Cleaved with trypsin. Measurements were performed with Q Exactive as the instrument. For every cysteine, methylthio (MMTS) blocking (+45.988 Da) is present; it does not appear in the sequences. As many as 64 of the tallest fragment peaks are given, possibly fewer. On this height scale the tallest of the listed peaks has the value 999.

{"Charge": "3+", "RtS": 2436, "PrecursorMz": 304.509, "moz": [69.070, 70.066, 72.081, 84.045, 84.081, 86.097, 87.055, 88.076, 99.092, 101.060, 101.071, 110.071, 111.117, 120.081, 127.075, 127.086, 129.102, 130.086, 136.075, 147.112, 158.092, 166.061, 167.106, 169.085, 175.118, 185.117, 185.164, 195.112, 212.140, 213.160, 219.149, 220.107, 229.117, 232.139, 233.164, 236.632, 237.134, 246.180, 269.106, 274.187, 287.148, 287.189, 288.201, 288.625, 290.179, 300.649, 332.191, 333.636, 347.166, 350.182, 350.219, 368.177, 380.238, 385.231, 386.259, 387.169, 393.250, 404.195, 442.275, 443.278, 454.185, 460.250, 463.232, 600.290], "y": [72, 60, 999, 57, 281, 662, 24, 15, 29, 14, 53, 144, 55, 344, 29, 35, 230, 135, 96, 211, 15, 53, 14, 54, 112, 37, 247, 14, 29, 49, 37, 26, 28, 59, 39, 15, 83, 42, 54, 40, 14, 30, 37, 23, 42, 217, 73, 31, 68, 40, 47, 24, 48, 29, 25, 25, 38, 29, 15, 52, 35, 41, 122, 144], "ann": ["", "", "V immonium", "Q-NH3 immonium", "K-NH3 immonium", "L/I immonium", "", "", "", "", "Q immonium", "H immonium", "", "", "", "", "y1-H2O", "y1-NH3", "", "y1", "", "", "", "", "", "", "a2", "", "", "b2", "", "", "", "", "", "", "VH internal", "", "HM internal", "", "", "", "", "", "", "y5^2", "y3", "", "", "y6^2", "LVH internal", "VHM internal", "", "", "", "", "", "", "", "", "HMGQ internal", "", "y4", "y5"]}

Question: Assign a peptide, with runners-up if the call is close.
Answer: VLVHMGQK
Posterior probability: 99%
Competing matches: -